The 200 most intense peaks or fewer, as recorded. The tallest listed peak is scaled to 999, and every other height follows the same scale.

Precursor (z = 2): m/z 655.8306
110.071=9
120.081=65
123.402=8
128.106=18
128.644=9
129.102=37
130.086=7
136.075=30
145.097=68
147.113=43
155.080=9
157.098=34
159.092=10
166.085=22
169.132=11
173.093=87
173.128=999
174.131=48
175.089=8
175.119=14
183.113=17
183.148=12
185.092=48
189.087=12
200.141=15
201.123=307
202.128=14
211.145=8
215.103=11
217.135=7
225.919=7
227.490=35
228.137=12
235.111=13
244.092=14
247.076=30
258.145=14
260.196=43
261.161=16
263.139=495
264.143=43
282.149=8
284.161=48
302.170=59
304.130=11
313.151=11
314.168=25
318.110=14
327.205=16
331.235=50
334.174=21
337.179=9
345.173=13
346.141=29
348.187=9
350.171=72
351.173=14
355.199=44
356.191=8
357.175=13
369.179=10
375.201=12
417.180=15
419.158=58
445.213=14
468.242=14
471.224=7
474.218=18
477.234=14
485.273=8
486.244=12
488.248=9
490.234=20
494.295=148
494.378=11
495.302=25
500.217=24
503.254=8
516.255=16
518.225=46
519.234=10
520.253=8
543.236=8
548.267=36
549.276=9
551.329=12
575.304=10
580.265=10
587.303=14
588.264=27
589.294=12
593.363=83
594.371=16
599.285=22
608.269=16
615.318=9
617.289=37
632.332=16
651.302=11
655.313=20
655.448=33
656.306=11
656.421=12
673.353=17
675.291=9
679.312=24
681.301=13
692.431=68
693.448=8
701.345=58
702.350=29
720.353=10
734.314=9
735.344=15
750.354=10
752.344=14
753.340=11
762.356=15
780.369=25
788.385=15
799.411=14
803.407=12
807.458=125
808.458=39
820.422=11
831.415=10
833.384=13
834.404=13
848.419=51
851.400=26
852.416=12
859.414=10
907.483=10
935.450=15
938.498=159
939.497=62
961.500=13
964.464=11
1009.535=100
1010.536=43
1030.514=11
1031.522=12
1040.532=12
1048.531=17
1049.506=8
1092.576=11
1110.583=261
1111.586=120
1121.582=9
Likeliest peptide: SEKENIFLSPF
Match confidence: almost certain, 99%
Mods: none
Share of listed intensity explained: 18%
Cleavages seen: 8 of 10
Neutral mass: 1309.647 Da
Peak identities: 120.081 is immonium F; 166.085 is y1; 189.087 is a2; 263.139 is y2; 264.143 is y2 13C; 345.173 is b3; 350.171 is y3; 351.173 is y3 13C; 474.218 is b4; 516.255 is b9-17^2+; 588.264 is b5; 673.353 is a6; 701.345 is b6; 702.350 is b6 13C; 820.422 is y7-17; 848.419 is b7; 961.500 is b8; 1030.514 is b9-18; 1031.522 is b9-18 13C; 1048.531 is b9

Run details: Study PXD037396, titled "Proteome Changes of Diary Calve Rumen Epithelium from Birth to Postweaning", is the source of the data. The biological source of the sample is Bos taurus. Sample details: strain: Holstein; material: rumen epithelium. Protease: trypsin. The instrument in this experiment was Q Exactive HF; ions were fragmented by HCD.